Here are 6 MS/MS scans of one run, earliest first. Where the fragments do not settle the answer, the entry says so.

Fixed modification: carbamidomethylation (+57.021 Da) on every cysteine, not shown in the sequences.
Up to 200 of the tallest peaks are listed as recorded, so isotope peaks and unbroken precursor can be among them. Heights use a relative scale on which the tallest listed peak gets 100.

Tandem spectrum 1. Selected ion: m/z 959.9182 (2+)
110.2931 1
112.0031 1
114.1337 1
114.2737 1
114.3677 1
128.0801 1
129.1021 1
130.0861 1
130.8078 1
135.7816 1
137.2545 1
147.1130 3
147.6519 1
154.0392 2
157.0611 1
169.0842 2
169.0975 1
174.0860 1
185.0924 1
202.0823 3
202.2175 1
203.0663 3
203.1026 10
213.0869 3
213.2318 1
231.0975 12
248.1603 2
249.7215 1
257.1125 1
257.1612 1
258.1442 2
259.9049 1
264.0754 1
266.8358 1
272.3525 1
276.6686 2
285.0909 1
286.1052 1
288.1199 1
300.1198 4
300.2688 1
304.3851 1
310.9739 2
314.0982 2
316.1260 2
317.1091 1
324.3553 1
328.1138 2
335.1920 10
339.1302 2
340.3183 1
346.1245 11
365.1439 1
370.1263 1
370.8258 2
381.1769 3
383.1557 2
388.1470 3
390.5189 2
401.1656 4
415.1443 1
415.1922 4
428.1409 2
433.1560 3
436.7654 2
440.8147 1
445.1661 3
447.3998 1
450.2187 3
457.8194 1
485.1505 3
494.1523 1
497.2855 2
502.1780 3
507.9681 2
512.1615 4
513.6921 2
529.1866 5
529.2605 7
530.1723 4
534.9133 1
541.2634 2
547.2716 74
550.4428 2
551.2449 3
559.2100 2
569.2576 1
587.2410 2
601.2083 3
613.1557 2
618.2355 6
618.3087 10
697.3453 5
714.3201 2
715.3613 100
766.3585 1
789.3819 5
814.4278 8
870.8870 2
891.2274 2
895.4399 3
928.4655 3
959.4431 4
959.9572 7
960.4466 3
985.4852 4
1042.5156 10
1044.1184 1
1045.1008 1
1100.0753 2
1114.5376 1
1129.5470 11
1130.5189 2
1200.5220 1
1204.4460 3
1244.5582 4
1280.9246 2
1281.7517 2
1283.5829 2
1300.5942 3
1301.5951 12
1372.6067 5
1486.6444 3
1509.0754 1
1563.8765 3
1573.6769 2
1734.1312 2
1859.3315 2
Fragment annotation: 129.1021 -> y1-H2O, 130.0861 -> y1-NH3, 147.1130 -> y1, 169.0975 -> int(PA), 174.0860 -> int(SN-CO), 202.0823 -> int(SN), 203.0663 -> int(DS), 203.1026 -> a2, 213.0869 -> b2-H2O, 231.0975 -> b2, 248.1603 -> y2, 300.1198 -> int(PDS), 316.1260 -> int(SGGN), 317.1091 -> int(DSN), 328.1138 -> b3-H2O, 335.1920 -> y3, 346.1245 -> b3, 381.1769 -> int(PAPD), 388.1470 -> int(DSNA), 401.1656 -> int(PDST), 415.1443 -> b4-H2O, 433.1560 -> b4, 450.2187 -> y4, 529.1866 -> b5-H2O, 529.2605 -> y5-H2O, 530.1723 -> b5-NH3, 547.2716 -> y5, 569.2576 -> int(PAPDST), 601.2083 -> b6-NH3, 618.2355 -> b6, 618.3087 -> y6, 697.3453 -> y7-H2O, 715.3613 -> y7, 814.4278 -> y8, 928.4655 -> y9, 985.4852 -> y10, 1042.5156 -> y11, 1129.5470 -> y12, 1283.5829 -> y14-H2O, 1301.5951 -> y14
ID: TEDSNAGN(+0.98)SGGNVPAPDSTK
Certainty: 99%

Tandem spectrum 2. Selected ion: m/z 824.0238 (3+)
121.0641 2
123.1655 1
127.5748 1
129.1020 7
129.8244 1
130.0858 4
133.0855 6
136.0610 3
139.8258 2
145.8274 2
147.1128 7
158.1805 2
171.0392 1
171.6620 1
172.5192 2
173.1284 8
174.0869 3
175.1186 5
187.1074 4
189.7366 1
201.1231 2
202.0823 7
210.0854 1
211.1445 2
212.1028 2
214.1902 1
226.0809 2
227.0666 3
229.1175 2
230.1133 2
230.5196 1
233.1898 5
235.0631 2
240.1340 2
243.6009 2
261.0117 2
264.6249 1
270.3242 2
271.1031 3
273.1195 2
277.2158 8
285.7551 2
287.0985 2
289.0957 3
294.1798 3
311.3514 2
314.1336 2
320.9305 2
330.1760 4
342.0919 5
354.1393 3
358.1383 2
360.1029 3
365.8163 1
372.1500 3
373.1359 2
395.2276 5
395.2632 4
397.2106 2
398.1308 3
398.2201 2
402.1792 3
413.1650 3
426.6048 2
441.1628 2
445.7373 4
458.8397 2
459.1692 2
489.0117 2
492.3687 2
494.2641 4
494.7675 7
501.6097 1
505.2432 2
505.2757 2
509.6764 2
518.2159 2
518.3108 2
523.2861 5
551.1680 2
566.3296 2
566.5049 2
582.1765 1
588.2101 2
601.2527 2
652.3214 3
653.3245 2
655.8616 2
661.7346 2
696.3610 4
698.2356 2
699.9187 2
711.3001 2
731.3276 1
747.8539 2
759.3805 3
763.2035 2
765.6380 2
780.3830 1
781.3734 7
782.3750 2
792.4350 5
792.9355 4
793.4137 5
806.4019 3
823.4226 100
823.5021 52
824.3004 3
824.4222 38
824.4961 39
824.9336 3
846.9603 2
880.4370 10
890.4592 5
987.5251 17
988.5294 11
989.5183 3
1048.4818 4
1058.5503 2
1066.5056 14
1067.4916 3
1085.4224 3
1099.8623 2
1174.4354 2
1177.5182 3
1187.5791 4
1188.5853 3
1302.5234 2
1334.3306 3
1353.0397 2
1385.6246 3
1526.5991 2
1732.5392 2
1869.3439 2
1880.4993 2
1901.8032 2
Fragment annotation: 129.1020 -> y1-H2O, 130.0858 -> y1-NH3, 147.1128 -> y1, 174.0869 -> a2, 202.0823 -> b2, 271.1031 -> b3-H2O, 287.0985 -> int(N(+0.98)GN), 294.1798 -> y2, 372.1500 -> b4-H2O, 373.1359 -> b4-NH3, 395.2276 -> y3, 505.2432 -> y8++, 505.2757 -> y4-H2O, 518.2159 -> b5, 523.2861 -> y4, 601.2527 -> b6-H2O, 652.3214 -> y5, 653.3245 -> y5 iso1, 781.3734 -> y6, 782.3750 -> y6 iso1, 880.4370 -> y7, 1048.4818 -> y9-H2O, 1066.5056 -> y9, 1177.5182 -> y10-NH3
ID: NSSTQTQN(+0.98)GNENQGEVEEQTFK
Certainty: 60%
Lower-ranked matches: NSSTQTQNGN(+0.98)ENQGEVEEQTFK (15%); NSSTQTQNGNEN(+0.98)QGEVEEQTFK (10%); NSSTQTQ(+0.98)NGNENQGEVEEQTFK (10%)

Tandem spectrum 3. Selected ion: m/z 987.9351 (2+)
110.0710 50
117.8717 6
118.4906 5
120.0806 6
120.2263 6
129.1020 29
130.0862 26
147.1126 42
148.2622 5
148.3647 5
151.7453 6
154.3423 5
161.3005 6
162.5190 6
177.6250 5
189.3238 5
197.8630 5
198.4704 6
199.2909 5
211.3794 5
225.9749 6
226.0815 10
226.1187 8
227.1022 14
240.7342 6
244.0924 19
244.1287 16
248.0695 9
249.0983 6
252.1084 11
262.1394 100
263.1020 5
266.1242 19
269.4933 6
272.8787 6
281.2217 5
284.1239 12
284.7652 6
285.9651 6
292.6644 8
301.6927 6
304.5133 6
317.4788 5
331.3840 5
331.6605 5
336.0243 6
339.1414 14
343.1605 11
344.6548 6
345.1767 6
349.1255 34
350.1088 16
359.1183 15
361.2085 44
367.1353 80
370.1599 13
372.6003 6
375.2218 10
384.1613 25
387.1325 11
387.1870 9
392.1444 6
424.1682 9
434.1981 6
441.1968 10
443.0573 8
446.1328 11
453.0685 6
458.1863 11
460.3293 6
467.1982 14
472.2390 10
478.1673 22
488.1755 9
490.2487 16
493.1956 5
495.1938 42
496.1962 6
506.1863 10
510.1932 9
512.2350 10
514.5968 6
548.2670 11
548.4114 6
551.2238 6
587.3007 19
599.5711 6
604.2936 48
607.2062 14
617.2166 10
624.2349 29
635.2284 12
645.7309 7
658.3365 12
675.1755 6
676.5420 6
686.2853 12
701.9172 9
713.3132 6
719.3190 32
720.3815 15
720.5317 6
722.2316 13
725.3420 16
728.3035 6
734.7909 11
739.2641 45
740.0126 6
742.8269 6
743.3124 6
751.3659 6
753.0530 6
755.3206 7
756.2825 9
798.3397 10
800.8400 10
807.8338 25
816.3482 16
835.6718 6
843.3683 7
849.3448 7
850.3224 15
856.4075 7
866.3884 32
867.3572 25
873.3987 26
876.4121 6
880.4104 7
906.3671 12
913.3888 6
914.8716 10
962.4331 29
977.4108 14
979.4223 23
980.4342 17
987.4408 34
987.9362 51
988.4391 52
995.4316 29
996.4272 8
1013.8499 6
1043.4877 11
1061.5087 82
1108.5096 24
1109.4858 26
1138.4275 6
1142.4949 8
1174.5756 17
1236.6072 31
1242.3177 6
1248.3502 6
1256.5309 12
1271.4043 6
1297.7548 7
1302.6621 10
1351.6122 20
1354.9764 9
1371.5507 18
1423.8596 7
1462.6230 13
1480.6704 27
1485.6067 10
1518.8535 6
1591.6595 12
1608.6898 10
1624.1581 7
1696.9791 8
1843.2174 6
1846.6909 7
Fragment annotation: 110.0710 -> H immonium, 120.0806 -> F immonium, 129.1020 -> y1-H2O, 130.0862 -> y1-NH3, 147.1126 -> y1, 226.0815 -> int(NE-H2O), 244.0924 -> int(NE), 244.1287 -> y2-H2O, 262.1394 -> y2, 263.1020 -> int(FD), 266.1242 -> int(HQ), 339.1414 -> a3, 343.1605 -> int(NEV), 349.1255 -> b3-H2O, 350.1088 -> b3-NH3, 359.1183 -> int(DNE), 361.2085 -> y3, 367.1353 -> b3, 392.1444 -> int(EFD), 458.1863 -> int(DNEV), 467.1982 -> a4, 472.2390 -> y4-H2O, 478.1673 -> b4-NH3, 490.2487 -> y4, 495.1938 -> b4, 496.1962 -> b4 iso1, 506.1863 -> int(EFDN), 510.1932 -> int(N(+0.98)HQE), 604.2936 -> y5, 607.2062 -> b5-NH3, 624.2349 -> b5, 686.2853 -> b11++, 719.3190 -> y6, 722.2316 -> b6-NH3, 734.7909 -> b12-NH3++, 739.2641 -> b6, 743.3124 -> b12++, 807.8338 -> b13++, 849.3448 -> b7-H2O, 850.3224 -> b7-NH3, 866.3884 -> y7, 867.3572 -> b7, 873.3987 -> y14++, 906.3671 -> b15-NH3++, 914.8716 -> b15++, 962.4331 -> b8-H2O, 977.4108 -> y8-H2O, 979.4223 -> prec-NH3++, 987.9362 -> prec++, 988.4391 -> prec++ iso1, 995.4316 -> y8, 996.4272 -> y8 iso1, 1108.5096 -> y9, 1109.4858 -> b9, 1236.6072 -> y10, 1480.6704 -> y12, 1485.6067 -> b12
ID: NN(+0.98)HQEDKIEFDNEVDK
Certainty: 50%
Lower-ranked matches: N(+0.98)NHQEDKIEFDNEVDK (45%)

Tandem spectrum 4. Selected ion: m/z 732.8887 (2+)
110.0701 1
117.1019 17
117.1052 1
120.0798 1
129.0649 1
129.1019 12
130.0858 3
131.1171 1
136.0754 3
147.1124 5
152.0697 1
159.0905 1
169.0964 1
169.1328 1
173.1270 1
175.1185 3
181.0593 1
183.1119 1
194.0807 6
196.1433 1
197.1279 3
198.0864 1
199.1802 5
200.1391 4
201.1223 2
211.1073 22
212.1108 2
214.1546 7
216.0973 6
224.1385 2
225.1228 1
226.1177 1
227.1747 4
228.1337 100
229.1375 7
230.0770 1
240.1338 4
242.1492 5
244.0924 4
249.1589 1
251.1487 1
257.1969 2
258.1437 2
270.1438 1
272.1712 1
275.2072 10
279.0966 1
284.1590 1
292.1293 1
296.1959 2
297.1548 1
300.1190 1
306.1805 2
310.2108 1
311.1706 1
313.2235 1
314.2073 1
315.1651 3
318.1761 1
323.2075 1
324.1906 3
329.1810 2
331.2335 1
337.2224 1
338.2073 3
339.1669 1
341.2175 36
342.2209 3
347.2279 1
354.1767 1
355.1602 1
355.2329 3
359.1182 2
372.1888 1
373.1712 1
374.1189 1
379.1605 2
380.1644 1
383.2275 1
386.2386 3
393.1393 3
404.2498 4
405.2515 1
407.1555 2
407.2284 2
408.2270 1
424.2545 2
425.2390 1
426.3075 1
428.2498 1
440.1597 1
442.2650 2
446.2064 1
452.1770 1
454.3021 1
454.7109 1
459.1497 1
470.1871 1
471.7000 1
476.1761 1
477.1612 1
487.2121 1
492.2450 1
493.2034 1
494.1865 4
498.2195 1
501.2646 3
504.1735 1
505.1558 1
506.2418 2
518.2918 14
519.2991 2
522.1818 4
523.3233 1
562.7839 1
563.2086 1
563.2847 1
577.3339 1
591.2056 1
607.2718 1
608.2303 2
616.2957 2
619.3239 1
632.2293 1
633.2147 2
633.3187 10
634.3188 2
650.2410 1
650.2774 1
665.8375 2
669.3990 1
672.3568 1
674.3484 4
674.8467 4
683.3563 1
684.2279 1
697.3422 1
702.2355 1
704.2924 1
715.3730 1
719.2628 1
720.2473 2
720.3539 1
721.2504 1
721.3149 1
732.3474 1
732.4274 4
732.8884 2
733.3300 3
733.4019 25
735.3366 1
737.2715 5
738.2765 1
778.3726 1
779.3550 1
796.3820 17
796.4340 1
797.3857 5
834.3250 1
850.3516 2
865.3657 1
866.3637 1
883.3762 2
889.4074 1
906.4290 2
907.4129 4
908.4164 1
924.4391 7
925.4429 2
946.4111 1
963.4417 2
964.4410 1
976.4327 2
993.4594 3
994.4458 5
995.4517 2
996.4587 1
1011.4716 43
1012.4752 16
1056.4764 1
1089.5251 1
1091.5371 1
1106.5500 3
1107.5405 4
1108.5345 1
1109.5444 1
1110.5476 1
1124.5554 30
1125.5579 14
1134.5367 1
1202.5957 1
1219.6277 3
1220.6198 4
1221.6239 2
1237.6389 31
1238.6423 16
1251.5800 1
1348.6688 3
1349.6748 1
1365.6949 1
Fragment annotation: 129.1019 -> y1-H2O, 130.0858 -> y1-NH3, 136.0754 -> Y immonium, 147.1124 -> y1, 173.1270 -> int(LS-CO), 183.1119 -> int(LS-H2O), 198.0864 -> int(SQ-H2O), 199.1802 -> int(LL-CO), 200.1391 -> a2, 201.1223 -> int(LS), 211.1073 -> b2-NH3, 212.1108 -> b2-NH3 iso1, 214.1546 -> int(QL-CO), 216.0973 -> int(SQ), 227.1747 -> int(LL), 228.1337 -> b2, 229.1375 -> b2 iso1, 230.0770 -> int(DN), 240.1338 -> int(EK-H2O), 242.1492 -> int(QL), 244.0924 -> int(NE), 257.1969 -> y2-H2O, 258.1437 -> int(EK), 275.2072 -> y2, 279.0966 -> int(YD), 292.1293 -> int(QY), 296.1959 -> int(LLS-H2O), 311.1706 -> int(LSQ-H2O), 313.2235 -> a3, 314.2073 -> int(LLS), 323.2075 -> b3-H2O, 324.1906 -> b3-NH3, 329.1810 -> int(LSQ), 341.2175 -> b3, 342.2209 -> b3 iso1, 354.1767 -> int(NEK-H2O), 355.2329 -> int(QLL), 359.1182 -> int(DNE), 372.1888 -> int(NEK), 379.1605 -> int(SQY), 380.1644 -> int(SQY) iso1, 386.2386 -> y3-H2O, 393.1393 -> int(YDN), 404.2498 -> y3, 405.2515 -> y3 iso1, 407.1555 -> int(QYD), 426.3075 -> a4, 442.2650 -> int(QLLS), 454.3021 -> b4, 487.2121 -> int(DNEK), 492.2450 -> int(LSQY), 494.1865 -> int(SQYD), 501.2646 -> y4-NH3, 506.2418 -> y8++, 518.2918 -> y4, 519.2991 -> y4 iso1, 522.1818 -> int(YDNE), 523.3233 -> b5-H2O, 562.7839 -> y9++, 563.2847 -> y9++ iso1, 616.2957 -> y5-NH3, 619.3239 -> y10++, 633.3187 -> y5, 634.3188 -> y5 iso1, 674.3484 -> y11-H2O++, 674.8467 -> y11-H2O++ iso1, 683.3563 -> y11++, 732.8884 -> prec++, 778.3726 -> y6-H2O, 779.3550 -> y6-NH3, 796.3820 -> y6, 797.3857 -> y6 iso1, 906.4290 -> y7-H2O, 907.4129 -> y7-NH3, 908.4164 -> y7-NH3 iso1, 924.4391 -> y7, 925.4429 -> y7 iso1, 993.4594 -> y8-H2O, 994.4458 -> y8-NH3, 995.4517 -> y8-NH3 iso1, 996.4587 -> y8-NH3 iso2, 1011.4716 -> y8, 1012.4752 -> y8 iso1, 1106.5500 -> y9-H2O, 1124.5554 -> y9, 1125.5579 -> y9 iso1, 1219.6277 -> y10-H2O, 1220.6198 -> y10-NH3, 1221.6239 -> y10-NH3 iso1, 1237.6389 -> y10, 1238.6423 -> y10 iso1, 1348.6688 -> y11-NH3, 1349.6748 -> y11-NH3 iso1, 1365.6949 -> y11
ID: VQLLSQYDNEKK
Certainty: 99%

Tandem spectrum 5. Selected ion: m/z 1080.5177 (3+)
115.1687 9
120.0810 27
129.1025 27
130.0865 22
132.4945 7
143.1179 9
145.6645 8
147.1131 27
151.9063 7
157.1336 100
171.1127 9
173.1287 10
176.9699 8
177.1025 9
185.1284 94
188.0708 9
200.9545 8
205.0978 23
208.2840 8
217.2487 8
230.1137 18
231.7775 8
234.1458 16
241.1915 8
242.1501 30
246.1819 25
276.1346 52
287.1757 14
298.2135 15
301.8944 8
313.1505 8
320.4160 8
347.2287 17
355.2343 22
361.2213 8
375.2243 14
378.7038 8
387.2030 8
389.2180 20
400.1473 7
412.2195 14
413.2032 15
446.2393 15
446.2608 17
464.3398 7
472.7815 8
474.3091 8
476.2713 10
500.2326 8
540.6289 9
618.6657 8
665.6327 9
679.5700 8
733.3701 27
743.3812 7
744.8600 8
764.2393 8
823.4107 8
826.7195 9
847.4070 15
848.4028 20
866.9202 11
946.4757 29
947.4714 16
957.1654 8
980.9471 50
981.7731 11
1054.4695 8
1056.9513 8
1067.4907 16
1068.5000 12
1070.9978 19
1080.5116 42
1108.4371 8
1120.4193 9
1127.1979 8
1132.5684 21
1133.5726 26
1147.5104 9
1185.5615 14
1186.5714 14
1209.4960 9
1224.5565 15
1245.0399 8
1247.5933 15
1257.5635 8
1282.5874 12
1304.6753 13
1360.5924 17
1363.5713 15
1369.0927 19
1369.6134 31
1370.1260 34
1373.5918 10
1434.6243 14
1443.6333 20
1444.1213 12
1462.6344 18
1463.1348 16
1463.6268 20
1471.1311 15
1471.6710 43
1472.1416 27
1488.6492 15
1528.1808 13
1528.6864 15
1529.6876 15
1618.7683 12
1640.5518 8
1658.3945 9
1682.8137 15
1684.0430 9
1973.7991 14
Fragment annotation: 120.0810 -> F immonium, 129.1025 -> y1-H2O, 130.0865 -> y1-NH3, 143.1179 -> int(LG-CO), 147.1131 -> y1, 157.1336 -> a2, 171.1127 -> int(LG), 177.1025 -> int(GF-CO), 185.1284 -> b2, 205.0978 -> int(GF), 246.1819 -> y2, 298.2135 -> b3, 355.2343 -> b4, 375.2243 -> y3, 446.2608 -> y4, 733.3701 -> y7, 744.8600 -> b14-H2O++, 847.4070 -> y8, 866.9202 -> b16-NH3++, 946.4757 -> y9, 947.4714 -> y9 iso1, 980.9471 -> y18-NH3++, 1054.4695 -> b19++, 1067.4907 -> y19++, 1080.5116 -> prec+++, 1132.5684 -> y11, 1133.5726 -> y11 iso1, 1147.5104 -> b21++, 1247.5933 -> y12, 1282.5874 -> b24++, 1360.5924 -> y25-H2O++, 1369.6134 -> y25++, 1370.1260 -> y25++ iso1, 1434.6243 -> y26-NH3++, 1462.6344 -> y27-H2O++, 1463.1348 -> y27-H2O++ iso1, 1463.6268 -> y27-H2O++ iso2, 1471.6710 -> y27++, 1488.6492 -> b28-H2O++, 1528.1808 -> y28++, 1528.6864 -> y28++ iso1, 1618.7683 -> y15
ID: ALLGFSSDVTDREDDKN(+0.98)QDSVVNGTEAEVK
Certainty: 55%
Lower-ranked matches: ALLGFSSDVTDREDDKNQ(+0.98)DSVVNGTEAEVK (35%)

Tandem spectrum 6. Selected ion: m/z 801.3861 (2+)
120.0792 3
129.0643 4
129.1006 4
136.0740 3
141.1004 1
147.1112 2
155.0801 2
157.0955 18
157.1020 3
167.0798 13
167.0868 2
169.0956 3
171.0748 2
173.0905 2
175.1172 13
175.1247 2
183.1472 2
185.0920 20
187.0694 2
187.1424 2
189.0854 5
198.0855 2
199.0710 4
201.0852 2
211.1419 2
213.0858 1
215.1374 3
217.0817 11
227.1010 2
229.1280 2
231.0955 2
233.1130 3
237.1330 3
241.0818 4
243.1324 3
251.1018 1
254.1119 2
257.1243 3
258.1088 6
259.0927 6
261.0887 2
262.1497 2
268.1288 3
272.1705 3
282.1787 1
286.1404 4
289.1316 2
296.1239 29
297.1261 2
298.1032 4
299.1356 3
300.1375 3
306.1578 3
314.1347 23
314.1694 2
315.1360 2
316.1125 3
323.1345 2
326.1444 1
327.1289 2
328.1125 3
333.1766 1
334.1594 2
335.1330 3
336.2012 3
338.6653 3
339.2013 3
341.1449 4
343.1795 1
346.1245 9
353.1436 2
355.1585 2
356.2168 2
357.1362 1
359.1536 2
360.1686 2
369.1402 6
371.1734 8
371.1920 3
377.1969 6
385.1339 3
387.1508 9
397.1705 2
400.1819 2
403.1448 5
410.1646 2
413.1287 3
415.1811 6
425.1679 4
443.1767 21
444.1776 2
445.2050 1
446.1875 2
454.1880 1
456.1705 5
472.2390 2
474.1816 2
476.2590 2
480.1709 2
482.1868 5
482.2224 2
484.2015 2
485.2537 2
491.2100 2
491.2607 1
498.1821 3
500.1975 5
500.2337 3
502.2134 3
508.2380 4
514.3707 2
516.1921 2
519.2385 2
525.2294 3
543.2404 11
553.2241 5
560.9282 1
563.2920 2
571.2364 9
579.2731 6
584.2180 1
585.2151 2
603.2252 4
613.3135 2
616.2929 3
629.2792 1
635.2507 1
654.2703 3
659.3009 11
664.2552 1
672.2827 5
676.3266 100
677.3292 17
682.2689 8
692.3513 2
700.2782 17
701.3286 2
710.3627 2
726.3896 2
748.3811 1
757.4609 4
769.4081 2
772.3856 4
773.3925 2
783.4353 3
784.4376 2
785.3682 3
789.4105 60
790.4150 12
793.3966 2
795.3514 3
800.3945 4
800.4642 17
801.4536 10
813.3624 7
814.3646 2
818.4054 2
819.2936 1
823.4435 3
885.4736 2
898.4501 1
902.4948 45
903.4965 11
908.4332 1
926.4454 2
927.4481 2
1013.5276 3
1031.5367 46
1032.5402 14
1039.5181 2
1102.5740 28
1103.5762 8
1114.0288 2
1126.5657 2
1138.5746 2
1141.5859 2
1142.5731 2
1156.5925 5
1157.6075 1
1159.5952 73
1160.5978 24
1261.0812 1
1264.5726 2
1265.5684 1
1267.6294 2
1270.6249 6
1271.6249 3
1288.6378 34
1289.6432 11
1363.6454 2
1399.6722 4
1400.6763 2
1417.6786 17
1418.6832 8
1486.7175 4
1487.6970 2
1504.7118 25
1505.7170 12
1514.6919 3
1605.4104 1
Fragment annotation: 129.0643 -> int(GA), 141.1004 -> int(PA-CO), 157.0955 -> a2, 167.0798 -> b2-H2O, 169.0956 -> int(PA), 173.0905 -> int(AE-CO), 175.1172 -> y1, 183.1472 -> int(LP-CO), 185.0920 -> b2, 187.0694 -> int(EG), 189.0854 -> int(SE-CO), 199.0710 -> int(SE-H2O), 201.0852 -> int(AE), 211.1419 -> int(LP), 215.1374 -> int(EI-CO), 217.0817 -> int(SE), 231.0955 -> int(EE-CO), 241.0818 -> int(EE-H2O), 243.1324 -> int(EI), 258.1088 -> int(EGA), 259.0927 -> int(EE), 282.1787 -> int(LPA), 286.1404 -> a3, 289.1316 -> y2-NH3, 296.1239 -> b3-H2O, 297.1261 -> b3-H2O iso1, 298.1032 -> int(EEG-H2O), 300.1375 -> int(PAM), 306.1578 -> y2, 314.1347 -> b3, 314.1694 -> int(AEI), 315.1360 -> b3 iso1, 316.1125 -> int(EEG), 328.1125 -> int(SEE-H2O), 346.1245 -> int(SEE), 356.2168 -> int(EIL), 360.1686 -> y3-NH3, 371.1734 -> int(PAMA), 371.1920 -> int(GAEI), 377.1969 -> y3, 387.1508 -> int(EEGA), 403.1448 -> int(SEEG), 415.1811 -> a4, 425.1679 -> b4-H2O, 443.1767 -> b4, 444.1776 -> b4 iso1, 482.1868 -> b5-H2O, 491.2100 -> y4-NH3, 500.1975 -> b5, 502.2134 -> int(PAMAM), 508.2380 -> y4, 543.2404 -> a6, 553.2241 -> b6-H2O, 571.2364 -> b6, 579.2731 -> y5, 659.3009 -> y6-NH3, 672.2827 -> a7, 676.3266 -> y6, 677.3292 -> y6 iso1, 682.2689 -> b7-H2O, 700.2782 -> b7, 772.3856 -> y7-NH3, 773.3925 -> y7-NH3 iso1, 785.3682 -> a8, 789.4105 -> y7, 790.4150 -> y7 iso1, 795.3514 -> b8-H2O, 813.3624 -> b8, 814.3646 -> b8 iso1, 885.4736 -> y8-NH3, 898.4501 -> a9, 902.4948 -> y8, 903.4965 -> y8 iso1, 908.4332 -> b9-H2O, 926.4454 -> b9, 927.4481 -> b9 iso1, 1013.5276 -> y9-H2O, 1031.5367 -> y9, 1032.5402 -> y9 iso1, 1102.5740 -> y10, 1103.5762 -> y10 iso1, 1141.5859 -> y11-H2O, 1142.5731 -> y11-NH3, 1159.5952 -> y11, 1160.5978 -> y11 iso1, 1270.6249 -> y12-H2O, 1271.6249 -> y12-H2O iso1, 1288.6378 -> y12, 1289.6432 -> y12 iso1, 1399.6722 -> y13-H2O, 1400.6763 -> y13-H2O iso1, 1417.6786 -> y13, 1418.6832 -> y13 iso1, 1487.6970 -> y14-NH3, 1504.7118 -> y14, 1505.7170 -> y14 iso1
ID: PSEEGAEILPAMAMR
Certainty: 99%

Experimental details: Species: Homo sapiens. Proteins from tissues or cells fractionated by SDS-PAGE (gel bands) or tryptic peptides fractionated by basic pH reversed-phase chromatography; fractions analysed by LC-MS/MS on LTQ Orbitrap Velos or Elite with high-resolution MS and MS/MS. The protease here was trypsin. Fragmentation | HCD.